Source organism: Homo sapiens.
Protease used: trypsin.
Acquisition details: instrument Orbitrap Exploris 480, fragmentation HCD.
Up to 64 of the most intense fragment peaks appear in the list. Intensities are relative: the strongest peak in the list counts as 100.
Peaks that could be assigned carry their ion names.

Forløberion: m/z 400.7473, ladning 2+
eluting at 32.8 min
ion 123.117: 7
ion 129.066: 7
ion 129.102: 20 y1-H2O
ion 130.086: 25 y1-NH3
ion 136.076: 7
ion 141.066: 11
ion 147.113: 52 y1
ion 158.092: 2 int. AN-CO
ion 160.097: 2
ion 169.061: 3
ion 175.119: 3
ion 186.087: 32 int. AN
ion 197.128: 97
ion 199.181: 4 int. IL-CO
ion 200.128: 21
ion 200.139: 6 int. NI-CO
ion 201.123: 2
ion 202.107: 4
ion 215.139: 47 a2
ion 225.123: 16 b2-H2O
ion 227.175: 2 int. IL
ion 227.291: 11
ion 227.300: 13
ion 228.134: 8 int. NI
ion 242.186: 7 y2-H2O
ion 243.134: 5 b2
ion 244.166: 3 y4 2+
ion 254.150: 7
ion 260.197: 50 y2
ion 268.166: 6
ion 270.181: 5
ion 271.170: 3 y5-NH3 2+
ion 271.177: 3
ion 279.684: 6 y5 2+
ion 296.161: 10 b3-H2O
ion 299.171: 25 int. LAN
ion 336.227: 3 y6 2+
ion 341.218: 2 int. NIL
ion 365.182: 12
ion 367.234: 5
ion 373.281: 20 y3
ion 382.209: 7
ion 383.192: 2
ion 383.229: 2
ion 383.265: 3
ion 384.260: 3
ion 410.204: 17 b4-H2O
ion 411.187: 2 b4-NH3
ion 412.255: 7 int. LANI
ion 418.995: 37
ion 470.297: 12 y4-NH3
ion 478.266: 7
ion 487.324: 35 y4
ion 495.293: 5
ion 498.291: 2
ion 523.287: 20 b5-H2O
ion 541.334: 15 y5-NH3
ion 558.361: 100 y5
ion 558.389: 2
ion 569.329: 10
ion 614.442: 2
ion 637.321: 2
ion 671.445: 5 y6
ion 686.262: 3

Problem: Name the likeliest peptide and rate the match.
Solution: ELANILK
Estimated confidence: 99%

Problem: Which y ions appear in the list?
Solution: y1, y2, y3, y4, y5 and y6.

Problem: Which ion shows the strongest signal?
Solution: Assignment for m/z 558.361: y5, i.e. the last 5 residues (ANILK), charge 1+.